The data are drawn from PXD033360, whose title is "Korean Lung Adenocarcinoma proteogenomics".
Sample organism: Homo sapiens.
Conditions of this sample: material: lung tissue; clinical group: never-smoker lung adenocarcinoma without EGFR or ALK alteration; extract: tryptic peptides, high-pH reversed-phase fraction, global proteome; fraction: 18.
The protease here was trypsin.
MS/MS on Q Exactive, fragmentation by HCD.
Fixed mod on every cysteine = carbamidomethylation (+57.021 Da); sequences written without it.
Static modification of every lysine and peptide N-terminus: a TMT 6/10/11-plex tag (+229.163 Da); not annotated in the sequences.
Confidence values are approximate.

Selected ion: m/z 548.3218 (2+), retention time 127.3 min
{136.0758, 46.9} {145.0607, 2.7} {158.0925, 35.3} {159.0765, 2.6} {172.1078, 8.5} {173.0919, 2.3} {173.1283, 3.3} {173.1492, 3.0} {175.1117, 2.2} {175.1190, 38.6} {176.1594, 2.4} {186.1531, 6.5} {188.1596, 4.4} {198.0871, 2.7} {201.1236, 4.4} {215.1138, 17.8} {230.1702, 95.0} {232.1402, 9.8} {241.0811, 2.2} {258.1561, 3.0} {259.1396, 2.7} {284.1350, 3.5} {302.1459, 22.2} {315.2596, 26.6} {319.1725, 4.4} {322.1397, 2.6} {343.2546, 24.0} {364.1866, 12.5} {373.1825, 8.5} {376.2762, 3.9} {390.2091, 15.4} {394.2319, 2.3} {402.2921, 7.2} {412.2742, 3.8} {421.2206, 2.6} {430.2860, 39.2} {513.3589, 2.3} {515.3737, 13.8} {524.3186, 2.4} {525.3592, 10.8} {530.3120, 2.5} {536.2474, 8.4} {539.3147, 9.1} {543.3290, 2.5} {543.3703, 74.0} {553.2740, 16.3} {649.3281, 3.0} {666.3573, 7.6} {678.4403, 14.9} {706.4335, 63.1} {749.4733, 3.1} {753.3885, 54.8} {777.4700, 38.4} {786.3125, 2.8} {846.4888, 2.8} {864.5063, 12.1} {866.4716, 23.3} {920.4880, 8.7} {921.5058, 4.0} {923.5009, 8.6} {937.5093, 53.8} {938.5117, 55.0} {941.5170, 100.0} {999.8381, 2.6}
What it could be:
* LSLYASGR, firm
Mods: only the fixed ones
Mass error: +0.3 ppm
Matched intensity: 70%
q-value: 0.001
Peptide ends: one end was not made by the enzyme
Fragment annotation: 175.1190 is y1, 232.1402 is y2, 319.1725 is y3, 390.2091 is y4, 553.2740 is y5, 666.3573 is y6, 753.3885 is y7, 343.2546 is b1, 430.2860 is b2, 543.3703 is b3, 706.4335 is b4, 777.4700 is b5, 864.5063 is b6, 158.0925 is y1-NH3, 215.1138 is y2-NH3, 302.1459 is y3-NH3, 373.1825 is y4-NH3, 536.2474 is y5-NH3, 649.3281 is y6-NH3, 412.2742 is b2-H2O, 525.3592 is b3-H2O, 846.4888 is b6-H2O, 315.2596 is a1, 402.2921 is a2, 515.3737 is a3, 678.4403 is a4, 749.4733 is a5, 539.3147 is precursor-H2O++, 145.0607 is int. SG, 159.0765 is int. AS, 173.1283 is int. SL-CO, 201.1236 is int. SL, 322.1397 is int. YAS, 364.1866 is int. SLY, 136.0758 is imm Y, 230.1702 is tag ion